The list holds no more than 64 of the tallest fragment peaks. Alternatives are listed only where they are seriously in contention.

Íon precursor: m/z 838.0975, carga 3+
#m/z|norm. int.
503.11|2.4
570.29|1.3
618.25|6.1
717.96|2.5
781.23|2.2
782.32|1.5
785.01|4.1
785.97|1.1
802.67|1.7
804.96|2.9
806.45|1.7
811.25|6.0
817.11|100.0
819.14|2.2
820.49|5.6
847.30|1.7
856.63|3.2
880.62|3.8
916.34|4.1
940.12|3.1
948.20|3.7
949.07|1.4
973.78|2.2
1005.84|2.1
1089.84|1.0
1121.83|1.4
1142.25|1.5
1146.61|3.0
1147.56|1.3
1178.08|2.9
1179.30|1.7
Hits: not identified
Neutral mass: 2511.271 Da

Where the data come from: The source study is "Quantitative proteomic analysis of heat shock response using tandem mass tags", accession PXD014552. The analysed material came from Saccharomyces cerevisiae. Sample conditions: run type: fraction series; method: TMT 2-plex, multinotch SPS-MS3, Orbitrap Fusion; fraction: super-fraction 11. Fragment m/z values are accurate only to about 0.5.